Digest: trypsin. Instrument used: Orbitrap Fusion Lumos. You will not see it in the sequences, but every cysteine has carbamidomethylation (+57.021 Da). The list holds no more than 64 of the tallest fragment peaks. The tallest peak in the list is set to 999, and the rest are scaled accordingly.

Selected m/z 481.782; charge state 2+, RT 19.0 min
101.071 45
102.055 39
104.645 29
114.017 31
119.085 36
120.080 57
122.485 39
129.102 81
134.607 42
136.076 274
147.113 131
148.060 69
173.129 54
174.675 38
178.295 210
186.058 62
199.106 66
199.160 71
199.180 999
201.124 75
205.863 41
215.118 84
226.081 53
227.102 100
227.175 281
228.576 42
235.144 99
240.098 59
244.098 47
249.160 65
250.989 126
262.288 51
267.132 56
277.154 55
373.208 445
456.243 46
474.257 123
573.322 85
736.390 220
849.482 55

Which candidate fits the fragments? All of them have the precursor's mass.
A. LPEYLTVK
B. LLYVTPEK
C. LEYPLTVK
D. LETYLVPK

B
Matched b and y ions per candidate: 2 for A, 7 for B, 2 for C and 2 for D.

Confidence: almost certain
Fragment annotation:
147.11,y1
373.21,y3
474.26,y4
573.32,y5
736.39,y6
849.48,y7
227.18,b2
129.10,y1-H2O
456.24,y4-H2O
199.18,a2
173.13,int. VT-CO
199.11,int. TP
201.12,int. VT
227.10,int. PE
249.16,int. LY-CO
277.15,int. LY
102.06,immonium E
136.08,immonium Y